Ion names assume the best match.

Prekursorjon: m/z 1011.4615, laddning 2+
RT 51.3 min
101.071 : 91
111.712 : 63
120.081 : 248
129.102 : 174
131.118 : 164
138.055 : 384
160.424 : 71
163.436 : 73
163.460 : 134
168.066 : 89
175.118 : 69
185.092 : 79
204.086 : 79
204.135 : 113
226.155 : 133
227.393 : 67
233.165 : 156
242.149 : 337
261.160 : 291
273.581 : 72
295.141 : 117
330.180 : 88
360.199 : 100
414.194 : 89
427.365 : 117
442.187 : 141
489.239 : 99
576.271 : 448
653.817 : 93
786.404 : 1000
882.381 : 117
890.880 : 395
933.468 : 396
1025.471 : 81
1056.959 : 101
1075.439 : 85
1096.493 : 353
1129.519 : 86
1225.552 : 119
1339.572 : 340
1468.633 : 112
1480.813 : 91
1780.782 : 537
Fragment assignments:
  175.118 y1+
  360.199 y3+
  489.239 y4+
  576.271 y5+
  786.404 y7+
  933.468 y8+
  1096.493 y9+
  1225.552 y10+
  1339.572 y11+
  1468.633 y12+
  1780.782 y15+
  890.880 y15++
  242.149 b2+
  882.381 y15-NH3++
  185.092 internal PS
  101.071 Q immonium
  120.081 F immonium
Best hit: LQPSQENEM[Dioxidation]FPISENAR
Probability correct: 90%
Mods: dioxidation on M9 | Calculated monoisotopic mass: 2020.9160 Da | Error: -3.7 ppm | Stretches of unproven order: L1-Q2, P3-Q5, P11-I12, N15-A16

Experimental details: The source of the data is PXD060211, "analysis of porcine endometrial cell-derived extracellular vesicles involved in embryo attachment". Sample from Sus scrofa domesticus. The sample: strain: primary endometrial cells; material: extracellular vesicles from cell culture medium; medium: DMEM without fetal bovine serum. The protease here was trypsin. Measured on Q Exactive.